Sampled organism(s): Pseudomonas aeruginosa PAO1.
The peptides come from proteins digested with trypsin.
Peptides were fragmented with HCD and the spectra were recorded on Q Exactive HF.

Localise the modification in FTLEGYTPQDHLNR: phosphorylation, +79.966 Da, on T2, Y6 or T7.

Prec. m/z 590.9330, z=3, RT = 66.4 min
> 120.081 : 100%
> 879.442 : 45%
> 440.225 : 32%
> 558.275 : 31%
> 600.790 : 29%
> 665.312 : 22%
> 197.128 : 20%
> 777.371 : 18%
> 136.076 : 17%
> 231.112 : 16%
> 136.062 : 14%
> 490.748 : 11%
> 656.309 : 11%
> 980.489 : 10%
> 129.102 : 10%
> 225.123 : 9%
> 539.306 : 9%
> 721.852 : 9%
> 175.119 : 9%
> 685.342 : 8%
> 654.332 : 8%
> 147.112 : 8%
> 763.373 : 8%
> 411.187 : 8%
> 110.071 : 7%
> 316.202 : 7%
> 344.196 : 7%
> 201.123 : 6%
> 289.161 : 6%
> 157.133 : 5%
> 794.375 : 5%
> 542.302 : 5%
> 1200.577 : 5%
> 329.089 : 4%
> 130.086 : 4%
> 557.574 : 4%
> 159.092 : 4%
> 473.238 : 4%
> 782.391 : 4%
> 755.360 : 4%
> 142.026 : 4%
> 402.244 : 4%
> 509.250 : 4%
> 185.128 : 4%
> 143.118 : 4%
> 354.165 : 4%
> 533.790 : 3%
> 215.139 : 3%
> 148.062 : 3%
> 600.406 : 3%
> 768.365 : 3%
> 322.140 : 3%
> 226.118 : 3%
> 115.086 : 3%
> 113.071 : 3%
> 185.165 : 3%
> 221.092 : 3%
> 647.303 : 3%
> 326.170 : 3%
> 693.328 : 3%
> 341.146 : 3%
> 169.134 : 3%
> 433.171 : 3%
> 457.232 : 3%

The ions y10²⁺ at 600.790, y11²⁺ at 665.312 and y12²⁺ at 721.852 fit T2 and not Y6. The evidence from y8²⁺ at 490.748, y10²⁺ at 600.790 and y11²⁺ at 665.312 fits T2 and not T7. Assigned site T2: FT(ph)LEGYTPQDHLNR.

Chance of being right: 99%
Peak annotations:
175.119,y1
289.161,y2
402.244,y3
539.306,y4
654.332,y5
782.391,y6
879.442,y7
440.225,y7²⁺
980.489,y8
490.748,y8²⁺
1200.577,y10
600.790,y10²⁺
665.312,y11²⁺
721.852,y12²⁺
329.089,b2
656.309,y11-H2O²⁺
763.373,y13-H3PO4²⁺
231.112,b2-H3PO4
344.196,b3-H3PO4
473.238,b4-H3PO4
693.328,b6-H3PO4
794.375,b7-H3PO4
558.275,parent-H3PO4³⁺
221.092,int(GY)
226.118,int(PQ)
322.140,int(GYT)
341.146,int(PQD)
110.071,H immonium
120.081,F immonium
136.076,Y immonium